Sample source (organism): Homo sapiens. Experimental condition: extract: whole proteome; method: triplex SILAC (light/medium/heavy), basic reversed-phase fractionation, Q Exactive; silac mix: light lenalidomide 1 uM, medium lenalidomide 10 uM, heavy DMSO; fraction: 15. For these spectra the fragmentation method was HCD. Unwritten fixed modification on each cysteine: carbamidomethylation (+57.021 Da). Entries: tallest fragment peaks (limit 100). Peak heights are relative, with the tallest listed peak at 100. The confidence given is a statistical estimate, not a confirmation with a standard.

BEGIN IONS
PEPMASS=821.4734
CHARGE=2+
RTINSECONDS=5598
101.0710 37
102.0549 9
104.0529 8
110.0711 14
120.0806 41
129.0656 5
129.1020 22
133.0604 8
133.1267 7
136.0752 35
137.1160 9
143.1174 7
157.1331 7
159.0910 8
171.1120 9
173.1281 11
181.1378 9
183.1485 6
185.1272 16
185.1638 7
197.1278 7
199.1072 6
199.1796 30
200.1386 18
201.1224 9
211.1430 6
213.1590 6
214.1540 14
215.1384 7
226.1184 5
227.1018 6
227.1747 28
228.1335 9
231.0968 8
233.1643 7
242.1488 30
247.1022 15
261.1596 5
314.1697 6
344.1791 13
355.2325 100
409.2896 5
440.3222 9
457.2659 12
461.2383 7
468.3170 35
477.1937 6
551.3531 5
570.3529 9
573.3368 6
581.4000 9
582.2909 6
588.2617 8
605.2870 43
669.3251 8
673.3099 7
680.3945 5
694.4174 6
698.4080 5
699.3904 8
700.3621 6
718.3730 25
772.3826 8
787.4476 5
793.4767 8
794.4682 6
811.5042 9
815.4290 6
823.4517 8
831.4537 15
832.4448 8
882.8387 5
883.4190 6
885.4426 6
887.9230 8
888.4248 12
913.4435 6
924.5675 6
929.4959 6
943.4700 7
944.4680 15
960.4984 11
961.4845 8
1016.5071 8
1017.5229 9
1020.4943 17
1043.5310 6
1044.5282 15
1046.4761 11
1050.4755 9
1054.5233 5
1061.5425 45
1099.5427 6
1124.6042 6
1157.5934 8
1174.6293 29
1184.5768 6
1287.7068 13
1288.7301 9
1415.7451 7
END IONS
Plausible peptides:
  ILQIITELIKTENN (0.99)
Molecular formula: C73H128N18O24
Calculated monoisotopic mass: 1640.9349 Da
Precursor error: -1.6 ppm
Matched intensity: 51%
Backbone bonds with an ion: 11 of 13
Protein's organism: Homo sapiens
Residues whose order the peaks leave open: T11-E12
Interpreted peaks:
101.0710 immonium Q
102.0549 immonium E
133.0604 y1
197.1278 internal IT-H2O
199.1796 a2
214.1540 internal LQ-CO
215.1384 internal IT
227.1747 b2
231.0968 internal TE
242.1488 internal LQ
247.1022 y2
344.1791 internal ITE
355.2325 b3
440.3222 a4
457.2659 internal IITE
468.3170 b4
477.1937 y4
581.4000 b5
588.2617 y5-NH3
605.2870 y5
699.3904 y12-H2O^2
700.3621 y6-H2O
718.3730 y6
793.4767 b7-H2O
794.4682 b7-NH3
831.4537 y7
924.5675 b8
943.4700 y8-NH3
960.4984 y8
1043.5310 y9-H2O
1061.5425 y9
1157.5934 y10-NH3
1174.6293 y10
1287.7068 y11